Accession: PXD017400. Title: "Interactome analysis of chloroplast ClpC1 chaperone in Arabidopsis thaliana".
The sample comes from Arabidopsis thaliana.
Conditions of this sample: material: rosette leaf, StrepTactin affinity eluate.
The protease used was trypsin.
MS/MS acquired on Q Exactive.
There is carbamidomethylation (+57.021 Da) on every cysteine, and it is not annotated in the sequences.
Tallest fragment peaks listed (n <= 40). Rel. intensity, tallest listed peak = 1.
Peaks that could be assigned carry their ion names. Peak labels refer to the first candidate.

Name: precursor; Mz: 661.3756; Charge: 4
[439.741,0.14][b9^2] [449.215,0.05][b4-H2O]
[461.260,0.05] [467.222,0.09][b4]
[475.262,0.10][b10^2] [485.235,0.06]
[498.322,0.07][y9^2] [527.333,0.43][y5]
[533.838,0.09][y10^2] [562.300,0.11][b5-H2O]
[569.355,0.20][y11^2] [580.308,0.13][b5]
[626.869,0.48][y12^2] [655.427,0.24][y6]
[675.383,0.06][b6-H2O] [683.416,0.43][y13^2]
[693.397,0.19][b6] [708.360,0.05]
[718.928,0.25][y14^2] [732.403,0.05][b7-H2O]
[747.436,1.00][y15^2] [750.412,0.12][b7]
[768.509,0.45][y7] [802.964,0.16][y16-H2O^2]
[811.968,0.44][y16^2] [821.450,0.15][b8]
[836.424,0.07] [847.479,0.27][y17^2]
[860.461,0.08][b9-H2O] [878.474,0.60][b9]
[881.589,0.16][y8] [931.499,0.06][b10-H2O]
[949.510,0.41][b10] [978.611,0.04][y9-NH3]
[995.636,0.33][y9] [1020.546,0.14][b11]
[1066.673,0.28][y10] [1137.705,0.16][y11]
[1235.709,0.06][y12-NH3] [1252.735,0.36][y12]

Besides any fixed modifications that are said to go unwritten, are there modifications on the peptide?
No modification to report.

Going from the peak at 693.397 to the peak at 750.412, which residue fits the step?
Peak-to-peak difference 57.015; matches glycine (G), residue mass 57.021.

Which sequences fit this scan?
EVHTLIGAGAAEGAIDAANILKPALAR (90%)

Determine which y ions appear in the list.
y5, y6, y7, y8, y9, y10, y11, y12, y13, y14, y15, y16 and y17.